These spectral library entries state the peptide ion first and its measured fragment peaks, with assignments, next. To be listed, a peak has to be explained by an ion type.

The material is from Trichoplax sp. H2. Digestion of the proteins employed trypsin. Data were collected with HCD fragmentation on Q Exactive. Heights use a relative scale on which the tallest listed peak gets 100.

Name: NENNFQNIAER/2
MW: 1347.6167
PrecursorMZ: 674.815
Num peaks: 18
101.071 14 imm. Q
102.055 12 imm. E
120.081 32 imm. F
158.092 6 y(1)-NH3+
175.119 100 y(1)+
216.098 53 a(2)+
226.082 37 b(2)-H2O+
243.107 10 QN internal
244.092 71 b(2)+
304.160 10 y(2)+
375.199 79 y(3)+
488.282 25 y(4)+
602.325 42 y(5)+
666.294 8 precursor-NH3++
730.383 44 y(6)+
877.452 48 y(7)+
991.485 38 y(8)+
1105.529 26 y(9)+
ID confidence: 99%

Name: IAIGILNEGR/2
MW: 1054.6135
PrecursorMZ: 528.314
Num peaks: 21
84.045 10 imm. E-H2O
86.097 100 imm. L/I
87.056 2 imm. N
102.055 5 imm. E
143.118 5 IG-CO internal
157.133 13 a(2)+
159.076 5 EG-CO internal
171.113 5 IG internal
175.119 9 y(1)+
185.128 14 b(2)+
187.071 2 EG internal
232.140 2 y(2)+
242.150 2 AIG internal
244.092 1 NE internal
284.197 3 IGI internal
355.233 4 b(4)+
475.224 4 y(4)+
588.304 10 y(5)+
701.395 3 y(6)+
758.414 17 y(7)+
871.493 4 y(8)+
ID confidence: 99%

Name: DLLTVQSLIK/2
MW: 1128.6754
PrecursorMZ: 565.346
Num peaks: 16
84.045 3 imm. Q-NH3
84.081 12 imm. K-NH3
86.097 100 imm. L/I
129.102 16 y(1)-H2O+
130.087 4 y(1)-NH3+
147.113 13 y(1)+
187.143 3 LT-CO internal
201.123 65 a(2)+
215.139 4 LT internal
228.134 3 VQ internal
229.118 30 b(2)+
260.196 3 y(2)+
588.374 3 y(5)+
687.443 9 y(6)+
788.490 18 y(7)+
901.561 8 y(8)+
ID confidence: 99%

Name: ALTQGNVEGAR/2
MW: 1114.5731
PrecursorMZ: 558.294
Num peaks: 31
84.045 20 imm. E-H2O
86.097 84 imm. L/I
101.071 17 imm. Q
102.055 3 imm. E
157.133 99 a(2)+
175.119 16 y(1)+
185.128 61 b(2)+
186.087 3 QG internal
187.144 3 LT-CO internal
202.119 3 TQ-CO internal
212.103 11 TQ-H2O internal
215.138 8 LT internal
230.113 36 TQ internal
268.166 4 b(3)-H2O+
286.176 10 b(3)+
303.176 37 y(3)+
396.220 2 b(4)-H2O+
406.703 21 y(8)-H2O++
407.199 4 y(8)-NH3++
415.711 2 y(8)++
432.220 28 y(4)+
457.227 3 y(9)-H2O++
457.722 6 y(9)-NH3++
531.287 17 y(5)+
549.785 4 precursor-NH3++
645.332 20 y(6)+
685.326 3 y(7)-NH3+
702.351 100 y(7)+
813.383 11 y(8)-NH3+
830.410 26 y(8)+
931.452 32 y(9)+
ID confidence: 99%

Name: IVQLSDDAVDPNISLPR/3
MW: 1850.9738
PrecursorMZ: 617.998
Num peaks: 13
86.097 100 imm. L/I
87.056 4 imm. N
101.071 23 imm. Q
175.119 23 y(1)+
185.164 11 a(2)+
213.161 8 b(2)+
272.171 8 y(2)+
341.218 13 b(3)+
398.736 12 y(7)++
472.286 19 y(4)+
585.370 7 y(5)+
699.410 9 y(6)+
796.467 22 y(7)+
ID confidence: 99%

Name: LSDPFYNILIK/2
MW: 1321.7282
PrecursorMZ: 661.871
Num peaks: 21
120.081 97 imm. F
129.102 22 y(1)-H2O+
130.086 53 y(1)-NH3+
136.076 49 imm. Y
147.113 79 y(1)+
173.129 52 a(2)+
183.112 42 b(2)-H2O+
185.092 21 DP-CO internal
201.123 77 b(2)+
213.088 14 DP internal
217.134 50 PF-CO internal
245.128 25 PF internal
260.197 38 y(2)+
298.140 48 b(3)-H2O+
316.151 16 b(3)+
504.298 100 y(8)++
522.237 15 PFYN internal
635.320 18 PFYNI internal
763.461 41 y(6)+
910.529 43 y(7)+
1007.590 97 y(8)+
ID confidence: 99%